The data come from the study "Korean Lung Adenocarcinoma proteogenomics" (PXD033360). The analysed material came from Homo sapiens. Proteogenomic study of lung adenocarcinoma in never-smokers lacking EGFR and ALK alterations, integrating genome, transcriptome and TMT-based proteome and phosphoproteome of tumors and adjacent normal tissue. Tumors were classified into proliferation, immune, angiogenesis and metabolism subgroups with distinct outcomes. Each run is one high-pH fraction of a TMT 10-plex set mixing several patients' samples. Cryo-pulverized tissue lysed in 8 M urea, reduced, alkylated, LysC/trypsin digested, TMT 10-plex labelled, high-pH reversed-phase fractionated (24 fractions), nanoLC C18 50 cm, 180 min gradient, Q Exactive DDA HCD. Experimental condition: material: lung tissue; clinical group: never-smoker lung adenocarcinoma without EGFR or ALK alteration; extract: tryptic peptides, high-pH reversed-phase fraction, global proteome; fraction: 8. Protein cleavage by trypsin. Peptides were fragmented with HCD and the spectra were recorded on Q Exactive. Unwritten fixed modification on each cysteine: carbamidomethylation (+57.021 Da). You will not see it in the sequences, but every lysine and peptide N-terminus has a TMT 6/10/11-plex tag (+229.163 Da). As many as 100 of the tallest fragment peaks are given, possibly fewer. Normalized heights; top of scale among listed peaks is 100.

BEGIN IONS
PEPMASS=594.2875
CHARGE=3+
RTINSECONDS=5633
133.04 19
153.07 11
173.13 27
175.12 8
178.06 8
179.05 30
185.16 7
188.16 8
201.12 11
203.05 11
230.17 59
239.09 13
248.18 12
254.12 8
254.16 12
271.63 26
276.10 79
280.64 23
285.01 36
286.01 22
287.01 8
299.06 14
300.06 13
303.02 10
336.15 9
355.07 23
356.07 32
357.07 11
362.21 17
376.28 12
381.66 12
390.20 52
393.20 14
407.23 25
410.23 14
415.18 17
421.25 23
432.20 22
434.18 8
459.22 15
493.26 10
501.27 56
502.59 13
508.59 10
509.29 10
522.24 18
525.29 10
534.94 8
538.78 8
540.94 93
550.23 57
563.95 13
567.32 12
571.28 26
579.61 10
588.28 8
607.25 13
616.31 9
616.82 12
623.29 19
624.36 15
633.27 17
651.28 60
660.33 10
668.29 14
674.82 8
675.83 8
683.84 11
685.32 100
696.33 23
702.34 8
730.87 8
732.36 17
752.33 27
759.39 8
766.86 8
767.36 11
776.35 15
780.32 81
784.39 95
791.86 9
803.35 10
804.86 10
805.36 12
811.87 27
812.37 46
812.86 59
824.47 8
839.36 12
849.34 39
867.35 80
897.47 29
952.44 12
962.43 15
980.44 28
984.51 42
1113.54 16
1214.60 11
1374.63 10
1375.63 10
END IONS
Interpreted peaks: 133.04 (immonium C(cam)) | 173.13 (internal-SL-CO) | 179.05 (y1) | 201.12 (internal-SL) | 230.17 (intact tag) | 254.16 (internal-RP) | 276.10 (y2) | 362.21 (a1) | 390.20 (b1) | 415.18 (y3-NH3) | 432.20 (y3) | 501.27 (y8++) | 522.24 (a2) | 550.23 (b2) | 571.28 (y4-NH3) | 588.28 (parent-H2O+++) | 616.31 (y10++) | 616.82 (y10++ isotope) | 623.29 (a3) | 633.27 (b3-H2O) | 651.28 (b3) | 685.32 (y5-NH3) | 696.33 (y11++) | 702.34 (y5) | 752.33 (a4) | 780.32 (b4) | 784.39 (y6-NH3) | 839.36 (a5) | 849.34 (b5-H2O) | 867.35 (b5) | 897.47 (y7-NH3) | 952.44 (a6) | 962.43 (b6-H2O) | 980.44 (b6) | 984.51 (y8-NH3) | 1113.54 (y9-NH3) | 1214.60 (y10-NH3) | 1374.63 (y11-NH3) | 1375.63 (y11-NH3 isotope)
Peptide candidates:
  CCTESLVNRRPC | almost certain
Calculated mass: 1779.8381 Da
Precursor error: +1.4 ppm
Backbone bonds with an ion: 10 of 11
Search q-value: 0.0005
Specificity: one end was not made by the enzyme
Order taken from the database: N8-R9